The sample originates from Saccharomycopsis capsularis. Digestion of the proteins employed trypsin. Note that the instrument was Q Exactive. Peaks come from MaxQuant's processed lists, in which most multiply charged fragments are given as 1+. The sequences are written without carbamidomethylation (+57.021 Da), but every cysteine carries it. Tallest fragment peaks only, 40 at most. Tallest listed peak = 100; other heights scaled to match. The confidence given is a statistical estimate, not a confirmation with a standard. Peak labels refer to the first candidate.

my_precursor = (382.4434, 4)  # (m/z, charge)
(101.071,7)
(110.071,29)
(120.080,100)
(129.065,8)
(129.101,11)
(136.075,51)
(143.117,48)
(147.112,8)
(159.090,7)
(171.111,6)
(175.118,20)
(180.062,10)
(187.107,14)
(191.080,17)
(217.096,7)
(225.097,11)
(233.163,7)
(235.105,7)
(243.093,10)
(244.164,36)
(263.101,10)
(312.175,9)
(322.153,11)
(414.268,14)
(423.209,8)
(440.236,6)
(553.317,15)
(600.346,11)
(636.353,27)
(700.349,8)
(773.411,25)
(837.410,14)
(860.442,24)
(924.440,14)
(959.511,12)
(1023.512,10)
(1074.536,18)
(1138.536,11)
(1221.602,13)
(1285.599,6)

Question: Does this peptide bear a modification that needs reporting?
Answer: Yes, report oxidation on M9.

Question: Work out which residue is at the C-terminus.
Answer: R = arginine.

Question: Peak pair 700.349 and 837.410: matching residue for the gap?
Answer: Observed 137.061, residue mass 137.059, matched to histidine (H).

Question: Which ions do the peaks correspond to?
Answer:
175.118 → y1 +R
312.175 → y2 +H
440.236 → y3 +Q
553.317 → y4 +L
700.349 → y5 +M(ox)
837.410 → y6 +H
924.440 → y7 +S
1023.512 → y8 +V
1138.536 → y9 +D
1285.599 → y10 +F
129.065 → b2 +AG
423.209 → y3-NH3
636.353 → y5-CH4SO
773.411 → y6-CH4SO
860.442 → y7-CH4SO
959.511 → y8-CH4SO
1074.536 → y9-CH4SO
1221.602 → y10-CH4SO
101.071 → a2
110.071 → immonium H
120.080 → immonium F

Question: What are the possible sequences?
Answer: AGIFDVSHM(ox)LQHR
Estimated probability: 99%

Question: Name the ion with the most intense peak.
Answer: m/z 120.080 is due to immonium F, that is, the immonium ion of phenylalanine.

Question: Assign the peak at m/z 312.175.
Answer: m/z 312.175 is labelled y2, which refers to the last 2 residues (HR), charge 1+.

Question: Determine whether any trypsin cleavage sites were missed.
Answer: Zero missed sites.